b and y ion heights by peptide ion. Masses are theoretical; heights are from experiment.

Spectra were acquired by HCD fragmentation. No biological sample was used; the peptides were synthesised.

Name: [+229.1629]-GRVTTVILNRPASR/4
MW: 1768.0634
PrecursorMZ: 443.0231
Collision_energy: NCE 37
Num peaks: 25
175.119 21 y1
215.624 4 y4²⁺
222.150 7 b2²⁺
262.151 2 y2
293.675 1 y5²⁺
333.188 4 y3
350.696 2 y6²⁺
372.732 4 b5²⁺
407.238 8 y7²⁺
422.266 16 b6²⁺
430.241 32 y4
442.933 100 y12³⁺
447.284 8 b10³⁺
463.780 17 y8²⁺
478.808 21 b7²⁺
503.314 2 b12³⁺
513.314 14 y9²⁺
532.325 6 b13³⁺
535.350 8 b8²⁺
563.838 10 y10²⁺
586.342 24 y5
592.372 7 b9²⁺
614.362 6 y11²⁺
663.896 2 y12²⁺
843.525 2 b6

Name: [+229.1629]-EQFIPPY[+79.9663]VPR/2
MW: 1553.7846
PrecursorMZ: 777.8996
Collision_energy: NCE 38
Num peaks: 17
175.119 17 y1
272.172 29 y2
359.213 28 b1
371.240 4 y3
404.691 2 y6²⁺
487.271 39 b2
614.270 2 y4
634.340 75 b3
711.323 8 y5
747.424 74 b4
808.375 100 y6
844.477 2 b5
921.459 12 y7
1068.528 6 y8
1184.559 1 b7
1196.586 1 y9
1283.627 2 b8

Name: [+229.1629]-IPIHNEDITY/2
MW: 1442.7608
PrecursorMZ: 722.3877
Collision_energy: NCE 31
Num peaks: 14
182.081 1 y1
283.129 3 y2
343.254 9 b1
402.750 12 b5²⁺
440.307 2 b2
467.271 13 b6²⁺
524.785 100 b7²⁺
553.391 18 b3
581.327 11 b8²⁺
631.851 4 b9²⁺
690.450 10 b4
804.493 1 b5
1048.562 4 b7
1161.646 1 b8

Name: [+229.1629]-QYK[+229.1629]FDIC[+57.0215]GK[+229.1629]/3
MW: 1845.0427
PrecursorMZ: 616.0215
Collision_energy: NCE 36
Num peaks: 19
120.081 2 imm. F
297.168 1 y3²⁺
358.229 16 b1
376.276 5 y1
433.297 14 y2
439.779 9 b3²⁺
513.313 5 b4²⁺
521.292 5 b2
570.826 100 b5²⁺
593.328 22 y3
627.368 7 b6²⁺
663.386 6 y7²⁺
706.412 42 y4
735.894 2 b8²⁺
744.918 22 y8²⁺
821.439 9 y5
968.507 8 y6
1140.645 5 b5
1253.729 1 b6

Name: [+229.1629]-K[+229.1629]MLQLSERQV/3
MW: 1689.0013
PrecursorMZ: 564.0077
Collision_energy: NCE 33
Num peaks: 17
118.086 13 y1
246.145 7 y2
294.218 53 b1²⁺
359.738 53 b2²⁺
402.246 13 y3
416.280 93 b3²⁺
480.309 100 b4²⁺
536.851 53 b5²⁺
580.367 53 b6²⁺
587.428 20 b1
618.321 27 y5
644.889 67 b7²⁺
722.939 13 b8²⁺
731.405 47 y6
859.463 33 y7
972.547 20 y8
1103.588 7 y9

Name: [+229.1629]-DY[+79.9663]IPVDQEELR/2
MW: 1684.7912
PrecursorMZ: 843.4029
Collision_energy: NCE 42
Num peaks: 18
175.119 83 y1
288.203 81 y2
345.197 100 b1
395.190 1 y6²⁺
417.246 24 y3
546.288 8 y4
588.227 76 b2
674.347 75 y5
701.311 68 b3
789.374 11 y6
798.364 6 b4
888.442 2 y7
897.432 11 b5
985.495 30 y8
1012.459 14 b6
1098.579 5 y9
1140.518 1 b7
1341.609 4 y10

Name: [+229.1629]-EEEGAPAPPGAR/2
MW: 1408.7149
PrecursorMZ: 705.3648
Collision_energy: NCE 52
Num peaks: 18
175.119 100 y1
246.156 9 y2
303.178 6 y3
359.213 62 b1
400.230 20 y4
488.255 36 b2
497.283 31 y5
568.320 3 y6
617.298 30 b3
665.373 12 y7
674.319 71 b4
736.410 3 y8
745.357 56 b5
793.432 10 y9
842.409 9 b6
913.446 6 b7
922.474 3 y10
1051.517 3 y11

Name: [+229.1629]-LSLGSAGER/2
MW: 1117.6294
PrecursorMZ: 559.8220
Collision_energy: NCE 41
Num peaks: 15
175.119 100 y1
304.162 3 y2
343.254 32 b1
361.183 6 y3
430.286 36 b2
432.220 7 y4
519.252 6 y5
543.370 16 b3
576.274 18 y6
600.392 30 b4
687.424 37 b5
689.358 11 y7
758.461 12 b6
776.390 40 y8
815.482 21 b7